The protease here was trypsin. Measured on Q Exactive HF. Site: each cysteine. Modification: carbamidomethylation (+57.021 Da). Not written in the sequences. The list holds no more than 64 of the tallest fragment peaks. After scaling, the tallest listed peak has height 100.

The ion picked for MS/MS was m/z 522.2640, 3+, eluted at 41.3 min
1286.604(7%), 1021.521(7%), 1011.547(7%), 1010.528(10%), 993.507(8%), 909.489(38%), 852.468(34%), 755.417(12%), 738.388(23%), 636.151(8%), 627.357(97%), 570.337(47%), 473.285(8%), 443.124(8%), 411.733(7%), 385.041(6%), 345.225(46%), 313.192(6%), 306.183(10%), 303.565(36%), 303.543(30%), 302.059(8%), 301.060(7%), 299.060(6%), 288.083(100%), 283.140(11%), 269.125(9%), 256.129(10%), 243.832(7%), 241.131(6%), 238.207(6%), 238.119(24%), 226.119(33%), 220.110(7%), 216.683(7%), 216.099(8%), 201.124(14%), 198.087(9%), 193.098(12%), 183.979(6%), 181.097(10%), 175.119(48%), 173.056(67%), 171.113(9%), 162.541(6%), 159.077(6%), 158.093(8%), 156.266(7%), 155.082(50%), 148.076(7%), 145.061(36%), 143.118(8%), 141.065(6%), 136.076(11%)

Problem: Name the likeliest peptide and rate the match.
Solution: DGDIGPTGPQGPQGLR (99%)

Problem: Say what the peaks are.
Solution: 175.119 = y1; 345.225 = y3; 473.285 = y4; 570.337 = y5; 627.357 = y6; 755.417 = y7; 852.468 = y8; 909.489 = y9; 1010.528 = y10; 173.056 = b2; 288.083 = b3; 158.093 = y1-NH3; 738.388 = y7-NH3; 993.507 = y10-NH3; 145.061 = a2; 141.065 = int. TG-H2O; 143.118 = int. IG-CO; 155.082 = int. GP; 159.077 = int. TG; 171.113 = int. IG; 226.119 = int. PQ; 238.119 = int. GPT-H2O; 256.129 = int. GPT; 283.140 = int. GPQ

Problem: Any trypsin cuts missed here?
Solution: Missed sites: 0.

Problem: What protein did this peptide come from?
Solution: Collagen type XXII alpha 1 chain (COL22A1, A0A9L0TPS7), residues 1311 to 1326.